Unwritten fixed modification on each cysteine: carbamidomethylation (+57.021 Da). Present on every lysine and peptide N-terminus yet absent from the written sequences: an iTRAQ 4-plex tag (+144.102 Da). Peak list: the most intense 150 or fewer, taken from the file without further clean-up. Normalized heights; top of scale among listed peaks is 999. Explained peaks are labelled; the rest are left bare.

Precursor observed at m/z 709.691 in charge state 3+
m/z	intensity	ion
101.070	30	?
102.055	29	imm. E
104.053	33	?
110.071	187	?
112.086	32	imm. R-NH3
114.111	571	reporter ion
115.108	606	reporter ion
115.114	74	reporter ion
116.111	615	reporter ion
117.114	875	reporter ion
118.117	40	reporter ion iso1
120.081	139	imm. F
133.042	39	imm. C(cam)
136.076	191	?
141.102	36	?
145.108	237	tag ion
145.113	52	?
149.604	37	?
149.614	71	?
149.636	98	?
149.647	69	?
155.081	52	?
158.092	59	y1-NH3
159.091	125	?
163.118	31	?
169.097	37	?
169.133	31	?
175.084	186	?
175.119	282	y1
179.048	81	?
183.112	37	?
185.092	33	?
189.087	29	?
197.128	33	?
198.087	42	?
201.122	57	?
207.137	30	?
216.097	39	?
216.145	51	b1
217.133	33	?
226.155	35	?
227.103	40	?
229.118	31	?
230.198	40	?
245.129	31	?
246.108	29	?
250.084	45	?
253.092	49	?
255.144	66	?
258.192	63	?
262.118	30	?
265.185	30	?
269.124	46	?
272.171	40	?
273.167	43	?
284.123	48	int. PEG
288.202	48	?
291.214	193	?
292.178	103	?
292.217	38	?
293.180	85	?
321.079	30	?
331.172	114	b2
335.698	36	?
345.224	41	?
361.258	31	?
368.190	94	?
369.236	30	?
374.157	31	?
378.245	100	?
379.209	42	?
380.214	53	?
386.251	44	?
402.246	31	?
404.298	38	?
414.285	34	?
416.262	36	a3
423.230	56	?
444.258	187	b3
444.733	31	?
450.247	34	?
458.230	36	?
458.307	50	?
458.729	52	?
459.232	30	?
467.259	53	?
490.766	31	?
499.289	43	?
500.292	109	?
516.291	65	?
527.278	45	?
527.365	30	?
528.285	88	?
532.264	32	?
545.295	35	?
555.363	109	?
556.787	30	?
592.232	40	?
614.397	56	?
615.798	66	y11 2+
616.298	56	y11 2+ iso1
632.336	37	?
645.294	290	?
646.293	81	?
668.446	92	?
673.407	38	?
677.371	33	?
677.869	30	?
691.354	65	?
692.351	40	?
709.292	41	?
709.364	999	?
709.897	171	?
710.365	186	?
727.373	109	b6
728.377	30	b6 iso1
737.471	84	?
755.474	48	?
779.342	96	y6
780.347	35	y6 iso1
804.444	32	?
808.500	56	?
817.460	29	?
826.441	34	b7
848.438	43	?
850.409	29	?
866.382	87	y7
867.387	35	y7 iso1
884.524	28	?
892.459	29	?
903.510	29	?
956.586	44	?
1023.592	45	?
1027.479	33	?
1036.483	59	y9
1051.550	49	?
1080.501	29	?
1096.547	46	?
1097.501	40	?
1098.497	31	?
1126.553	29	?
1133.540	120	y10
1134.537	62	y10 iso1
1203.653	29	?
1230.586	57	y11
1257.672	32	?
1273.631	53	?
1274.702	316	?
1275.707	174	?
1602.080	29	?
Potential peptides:
  ADLPEGVAPPGLSPAEFCR, probability 0.99
PTMs: only the fixed ones
Chemical formula: C91[13C]3H147N24[15N]O29S
Explained intensity: 38%
Bond coverage: 11 of 18
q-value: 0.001
Neutral mass: 2126.051 Da
Residues the ladder does not order: P4-G6, G11-L12, P14-C18

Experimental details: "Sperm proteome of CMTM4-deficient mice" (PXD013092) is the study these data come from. The specimen is from Mus musculus. Sample conditions: material: sperm; itraq mix: Cmtm4 knockout and wild type. The peptides result from digestion with trypsin. Measured on Q Exactive.